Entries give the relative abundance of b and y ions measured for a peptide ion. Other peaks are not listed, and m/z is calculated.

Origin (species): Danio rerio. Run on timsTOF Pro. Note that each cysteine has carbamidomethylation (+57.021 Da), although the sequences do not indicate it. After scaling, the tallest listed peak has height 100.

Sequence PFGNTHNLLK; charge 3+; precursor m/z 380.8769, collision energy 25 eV
```
260.197  60 y2
327.653  74 b6 2+
384.675  100 b7 2+
416.193  27 b4
441.217  61 b8 2+
448.751  75 y8 2+
487.324  94 y4
517.241  55 b5
522.285  48 y9 2+
624.383  45 y5
654.299  29 b6
725.430  55 y6
768.342  32 b7
881.426  23 b8
896.495  13 y8
```

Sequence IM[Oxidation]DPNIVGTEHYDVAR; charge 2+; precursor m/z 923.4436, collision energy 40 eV
```
246.156  100 y2
261.127  44 b2
345.224  61 y3
376.154  64 b3
460.251  59 y4
473.206  52 b4
587.249  69 b5
623.315  34 y5
700.333  33 b6
760.374  33 y6
799.402  56 b7
856.423  42 b8
889.416  92 y7
990.464  14 y8
1047.485  36 y9
1146.554  59 y10
1386.636  39 b12
1470.734  17 y13
```

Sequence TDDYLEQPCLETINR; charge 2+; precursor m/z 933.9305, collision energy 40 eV
```
289.162  34 y2
332.109  28 b3
402.246  51 y3
495.172  59 b4
503.294  31 y4
608.256  49 b5
632.336  41 y5
737.299  32 b6
745.420  24 y6
865.357  43 b7
905.451  13 y7
962.410  26 b8
1002.504  100 y8
1130.562  31 y9
1235.525  20 b10
1259.605  12 y10
1364.568  7 b11
1372.689  10 y11
```

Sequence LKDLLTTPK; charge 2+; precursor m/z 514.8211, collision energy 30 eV
```
242.186  19 b2
244.166  34 y2
345.213  32 y3
357.213  46 b3
446.261  79 y4
470.297  35 b4
559.345  44 y5
583.381  21 b5
672.429  35 y6
684.429  18 b6
785.477  21 b7
787.456  100 y7
882.529  7 b8
915.551  8 y8
```

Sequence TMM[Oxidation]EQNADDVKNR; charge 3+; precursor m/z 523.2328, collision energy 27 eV
```
233.095  37 b2
289.162  13 y2
373.693  10 y6 2+
409.212  25 y7 2+
417.257  66 y3
466.233  31 y8 2+
509.173  20 b4
516.325  86 y4
530.263  30 y9 2+
594.784  32 y10 2+
631.352  52 y5
637.232  10 b5
668.302  100 y11 2+
733.822  42 y12 2+
746.379  18 y6
751.275  13 b6
817.416  23 y7
822.312  10 b7
931.459  21 y8
1059.518  15 y9
```

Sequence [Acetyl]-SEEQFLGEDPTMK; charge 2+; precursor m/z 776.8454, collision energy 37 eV
```
259.092  25 b2
278.153  25 y2
379.201  11 y3
388.135  81 b3
476.254  100 y4
516.194  98 b4
591.281  57 y5
663.262  48 b5
720.323  25 y6
776.346  29 b6
777.345  69 y7
833.368  11 b7
890.429  50 y8
1037.497  40 y9
1165.556  20 y10
```

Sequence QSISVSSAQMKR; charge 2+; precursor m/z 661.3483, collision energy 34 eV
```
303.214  49 y2
329.182  41 b3
416.214  28 b4
434.254  18 y3
515.282  23 b5
562.313  36 y4
602.314  46 b6
633.350  40 y5
720.382  96 y6
760.384  8 b8
807.414  100 y7
906.483  45 y8
993.515  49 y9
1106.599  29 y10
1193.631  8 y11
```

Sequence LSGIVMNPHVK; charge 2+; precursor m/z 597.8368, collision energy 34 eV
```
246.181  41 y2
258.145  24 b3
371.229  53 b4
383.240  78 y3
470.297  38 b5
480.293  47 y4
594.336  11 y5
715.381  53 b7
725.376  69 y6
812.433  20 b8
824.445  100 y7
937.529  29 y8
949.492  48 b9
994.550  9 y9
1081.582  36 y10
```

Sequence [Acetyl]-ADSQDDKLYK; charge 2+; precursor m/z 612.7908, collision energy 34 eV
```
229.082  39 b2
310.176  94 y2
316.114  100 b3
423.260  50 y3
444.173  52 b4
551.355  59 y4
559.199  12 b5
666.382  38 y5
781.409  51 y6
802.321  26 b7
909.468  40 y7
915.405  9 b8
996.500  35 y8
1078.469  9 b9
1111.527  43 y9
```

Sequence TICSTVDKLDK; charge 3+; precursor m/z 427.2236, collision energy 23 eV
```
215.139  50 b2
375.170  27 b3
375.224  21 y3
409.735  55 y7 2+
453.251  100 y8 2+
503.319  39 y4
533.266  93 y9 2+
589.808  13 y10 2+
618.346  55 y5
717.414  67 y6
818.462  21 y7
905.494  12 y8
1065.525  18 y9
```

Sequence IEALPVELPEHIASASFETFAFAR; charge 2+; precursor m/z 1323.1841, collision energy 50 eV
```
243.134  56 b2
246.156  22 y2
314.171  100 b3
393.224  96 y3
427.255  44 b4
464.262  6 y4
524.308  17 b5
611.330  7 y5
623.376  27 b6
712.378  44 y6
752.419  37 b7
841.420  28 y7
865.503  39 b8
962.556  7 b9
988.489  36 y8
1075.521  64 y9
1091.598  33 b10
1146.558  51 y10
1228.657  6 b11
1233.590  17 y11
1304.627  27 y12
1341.741  22 b12
1412.778  16 b13
1417.711  15 y13
1554.770  12 y14
1570.848  26 b15
```